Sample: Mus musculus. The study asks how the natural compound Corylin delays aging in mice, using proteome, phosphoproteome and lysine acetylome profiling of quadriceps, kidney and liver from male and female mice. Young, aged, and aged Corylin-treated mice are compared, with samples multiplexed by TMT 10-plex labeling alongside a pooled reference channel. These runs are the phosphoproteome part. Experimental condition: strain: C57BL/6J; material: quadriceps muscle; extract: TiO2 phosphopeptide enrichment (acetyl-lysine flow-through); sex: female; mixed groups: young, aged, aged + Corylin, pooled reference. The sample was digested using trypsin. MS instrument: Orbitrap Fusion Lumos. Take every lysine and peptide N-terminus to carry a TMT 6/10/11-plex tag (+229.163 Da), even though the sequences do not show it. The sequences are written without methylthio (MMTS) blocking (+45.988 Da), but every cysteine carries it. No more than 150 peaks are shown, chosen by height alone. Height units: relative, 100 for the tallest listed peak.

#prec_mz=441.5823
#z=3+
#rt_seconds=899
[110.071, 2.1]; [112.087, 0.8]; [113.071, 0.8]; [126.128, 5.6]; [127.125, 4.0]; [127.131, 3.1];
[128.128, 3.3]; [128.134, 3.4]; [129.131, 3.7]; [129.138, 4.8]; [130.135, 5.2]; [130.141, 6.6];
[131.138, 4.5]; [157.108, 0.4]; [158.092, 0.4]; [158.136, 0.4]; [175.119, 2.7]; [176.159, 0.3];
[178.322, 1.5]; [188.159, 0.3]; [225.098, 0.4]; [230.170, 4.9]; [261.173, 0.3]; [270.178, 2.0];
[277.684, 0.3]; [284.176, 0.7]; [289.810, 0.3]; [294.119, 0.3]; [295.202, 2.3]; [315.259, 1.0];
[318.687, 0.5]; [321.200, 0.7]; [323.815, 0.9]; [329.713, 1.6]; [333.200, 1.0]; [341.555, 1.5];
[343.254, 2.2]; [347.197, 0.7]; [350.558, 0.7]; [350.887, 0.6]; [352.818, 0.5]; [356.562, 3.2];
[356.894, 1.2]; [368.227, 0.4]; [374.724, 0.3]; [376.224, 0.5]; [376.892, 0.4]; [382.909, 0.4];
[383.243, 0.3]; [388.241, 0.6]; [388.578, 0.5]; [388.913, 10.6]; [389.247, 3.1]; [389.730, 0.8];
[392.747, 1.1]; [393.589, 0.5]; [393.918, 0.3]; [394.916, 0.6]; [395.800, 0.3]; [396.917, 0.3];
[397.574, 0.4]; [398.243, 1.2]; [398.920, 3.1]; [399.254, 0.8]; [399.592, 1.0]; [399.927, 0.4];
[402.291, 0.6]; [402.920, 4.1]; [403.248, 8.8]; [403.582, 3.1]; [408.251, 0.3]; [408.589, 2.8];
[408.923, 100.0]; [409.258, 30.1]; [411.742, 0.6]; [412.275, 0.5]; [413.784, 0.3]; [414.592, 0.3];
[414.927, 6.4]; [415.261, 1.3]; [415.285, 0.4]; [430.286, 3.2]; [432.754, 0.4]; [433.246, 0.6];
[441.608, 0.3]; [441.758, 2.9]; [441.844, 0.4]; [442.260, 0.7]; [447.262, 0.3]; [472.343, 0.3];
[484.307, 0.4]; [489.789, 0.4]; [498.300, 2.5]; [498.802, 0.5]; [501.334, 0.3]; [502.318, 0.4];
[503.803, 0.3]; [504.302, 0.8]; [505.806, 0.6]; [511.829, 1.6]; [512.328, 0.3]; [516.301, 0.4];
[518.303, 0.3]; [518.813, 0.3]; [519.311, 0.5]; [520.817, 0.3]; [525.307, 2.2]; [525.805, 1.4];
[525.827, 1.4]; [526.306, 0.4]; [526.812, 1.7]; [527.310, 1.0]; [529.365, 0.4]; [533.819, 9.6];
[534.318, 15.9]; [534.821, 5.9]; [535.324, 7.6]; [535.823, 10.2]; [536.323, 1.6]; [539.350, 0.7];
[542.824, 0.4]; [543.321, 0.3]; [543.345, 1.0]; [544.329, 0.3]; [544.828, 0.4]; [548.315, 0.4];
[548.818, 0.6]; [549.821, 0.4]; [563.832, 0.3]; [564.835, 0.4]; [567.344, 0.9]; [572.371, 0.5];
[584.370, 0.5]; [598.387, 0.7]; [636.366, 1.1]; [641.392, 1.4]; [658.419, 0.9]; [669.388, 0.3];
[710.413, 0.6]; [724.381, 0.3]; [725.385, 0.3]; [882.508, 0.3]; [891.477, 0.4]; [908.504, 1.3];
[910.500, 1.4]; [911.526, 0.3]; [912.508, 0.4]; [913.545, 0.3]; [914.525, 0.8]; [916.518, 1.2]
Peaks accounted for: [(175.12, "y1 +R"), (295.20, "y3++ +GK"), (343.25, "b1 +L"), (430.29, "b2 +S"), (567.34, "b3 +H"), (284.18, "b3++"), (157.11, "y1-H2O"), (158.09, "y1-NH3"), (572.37, "y3-NH3"), (658.42, "y4-H3PO4"), (329.71, "y4-H3PO4++"), (398.24, "y5-H3PO4++"), (882.51, "y6-H3PO4"), (412.28, "b2-H2O"), (636.37, "b4-H3PO4"), (318.69, "b4-H3PO4++"), (347.20, "b5-H3PO4++"), (525.83, "b6-H3PO4++"), (315.26, "a1"), (402.29, "a2"), (539.35, "a3"), (408.92, "prec-H3PO4+++"), (225.10, "internal SH"), (415.29, "internal GK"), (110.07, "imm(H)"), (112.09, "imm(R-NH3)"), (230.17, "cleaved tag"), (126.13, "reporter ion"), (127.13, "reporter ion"), (127.13, "reporter ion"), (128.13, "reporter ion"), (128.13, "reporter ion"), (129.13, "reporter ion"), (129.14, "reporter ion"), (130.14, "reporter ion"), (130.14, "reporter ion"), (131.14, "reporter ion"), (409.26, "prec-H3PO4+++ isotope")]
Best candidate: LSHS[Phospho]GKR
Certainty: 0.98
Other candidates: none in contention
Monoisotopic mass: 1321.7273 Da
Precursor mass error: -1.7 ppm
Bond coverage: 5 of 6
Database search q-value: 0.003
Protein match: Mitochondrial dynamics protein MID51 (Mief1, Q8BGV8)
Species: Mus musculus
Neutral mass: 1321.725 Da